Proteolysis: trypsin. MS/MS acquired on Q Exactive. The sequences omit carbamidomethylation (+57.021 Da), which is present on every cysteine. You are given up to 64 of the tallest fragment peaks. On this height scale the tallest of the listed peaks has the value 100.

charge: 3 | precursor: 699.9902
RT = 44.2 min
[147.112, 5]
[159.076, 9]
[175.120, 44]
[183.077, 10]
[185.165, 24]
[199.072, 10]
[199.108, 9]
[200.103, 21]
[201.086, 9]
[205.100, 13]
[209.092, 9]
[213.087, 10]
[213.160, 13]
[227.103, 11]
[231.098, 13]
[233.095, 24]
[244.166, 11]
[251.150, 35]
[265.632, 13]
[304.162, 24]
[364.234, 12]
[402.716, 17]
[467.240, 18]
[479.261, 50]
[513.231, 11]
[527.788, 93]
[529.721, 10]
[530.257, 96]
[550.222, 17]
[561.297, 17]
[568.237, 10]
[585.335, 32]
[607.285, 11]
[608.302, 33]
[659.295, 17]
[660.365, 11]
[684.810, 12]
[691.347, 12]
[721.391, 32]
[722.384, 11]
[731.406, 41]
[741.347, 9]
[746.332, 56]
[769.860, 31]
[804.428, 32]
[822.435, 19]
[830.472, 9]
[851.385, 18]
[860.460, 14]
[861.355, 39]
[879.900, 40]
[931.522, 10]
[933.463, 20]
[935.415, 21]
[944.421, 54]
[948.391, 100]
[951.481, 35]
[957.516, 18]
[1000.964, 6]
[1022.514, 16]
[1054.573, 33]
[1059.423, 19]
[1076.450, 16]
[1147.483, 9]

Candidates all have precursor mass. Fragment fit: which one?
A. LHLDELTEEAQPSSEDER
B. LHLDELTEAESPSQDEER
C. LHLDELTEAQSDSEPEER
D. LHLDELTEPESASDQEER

LHLDELTEAQSDSEPEER, choice C. Matched b and y ions: 10 for A, 12 for B, 18 for C and 10 for D.

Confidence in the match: 99%
Fragment annotation: y1 = 175.12 | int EA-H2O = 183.08 | int EP-CO = 199.11 | int AQ = 200.10 | int EA = 201.09 | int EP-H2O = 209.09 | int TE-H2O = 213.09 | int EP = 227.10 | int TE = 231.10 | b2 = 251.15 | y4^2+ = 265.63 | y2 = 304.16 | b3 = 364.23 | b7-H2O^2+ = 402.72 | b8-H2O^2+ = 467.24 | b4 = 479.26 | y4-NH3 = 513.23 | y9-H2O^2+ = 529.72 | y4 = 530.26 | b5 = 608.30 | y5 = 659.30 | b6 = 721.39 | y6 = 746.33 | b7-H2O = 804.43 | b7 = 822.44 | y7 = 861.36 | b8-H2O = 933.46 | y8 = 948.39 | b8 = 951.48 | b9 = 1022.51 | y9-NH3 = 1059.42 | y9 = 1076.45 | y10 = 1147.48